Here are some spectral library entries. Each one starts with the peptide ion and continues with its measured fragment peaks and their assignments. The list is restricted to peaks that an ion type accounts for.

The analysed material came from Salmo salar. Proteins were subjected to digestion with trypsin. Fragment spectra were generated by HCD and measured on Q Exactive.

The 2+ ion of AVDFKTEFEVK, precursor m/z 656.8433
-----
- 120.081 <34> (imm(F))
- 129.102 <100> (y1-H2O)
- 130.086 <36> (y1-NH3)
- 143.118 <70> (a2)
- 147.113 <50> (y1)
- 171.113 <33> (b2)
- 246.181 <35> (y2)
- 286.140 <36> (b3)
- 752.382 <26> (y6)
- 880.470 <13> (y7)
-----
Assignment confidence: 0.99

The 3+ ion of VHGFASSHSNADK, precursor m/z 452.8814
-----
- 110.071 <100> (imm(H))
- 120.081 <22> (imm(F))
- 129.102 <50> (y1-H2O)
- 130.086 <38> (y1-NH3)
- 147.113 <39> (y1)
- 177.102 <33> (internal GF-CO)
- 195.087 <9> (internal HG)
- 205.097 <24> (internal GF)
- 209.139 <18> (a2)
- 237.134 <50> (b2)
- 262.140 <8> (y2)
- 276.134 <6> (internal GFA)
- 336.160 <10> (y6^2)
- 379.676 <6> (y7^2)
- 419.858 <33> (y12^3)
- 534.252 <21> (y5)
- 560.754 <10> (y11^2)
- 671.305 <8> (y6)
- 845.370 <9> (y8)
-----
Assignment confidence: 0.99

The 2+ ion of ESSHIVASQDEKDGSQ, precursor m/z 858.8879
-----
- 110.072 <48> (imm(H))
- 147.077 <37> (y1)
- 197.103 <12> (internal SH-CO)
- 216.098 <11> (y2-H2O)
- 223.155 <12> (internal HI-CO)
- 225.098 <19> (internal SH)
- 234.109 <16> (y2)
- 251.151 <17> (internal HI)
- 338.181 <17> (internal SHI)
- 406.157 <19> (y4)
- 413.181 <35> (a4)
- 423.162 <69> (b4-H2O)
- 441.174 <100> (b4)
- 460.166 <15> (internal SQDE)
- 526.263 <43> (a5)
- 534.254 <29> (y5)
- 536.248 <43> (b5-H2O)
- 554.259 <91> (b5)
- 635.313 <20> (b6-H2O)
- 653.323 <49> (b6)
- 663.293 <18> (y6)
- 706.355 <17> (b7-H2O)
- 724.367 <34> (b7)
- 760.313 <10> (y7-H2O)
- 778.320 <17> (y7)
- 849.879 <23> (precursor-H2O^2)
- 850.377 <30> (precursor-NH3^2)
- 993.409 <36> (y9)
- 1064.451 <37> (y10)
- 1163.517 <40> (y11)
-----
Assignment confidence: 0.99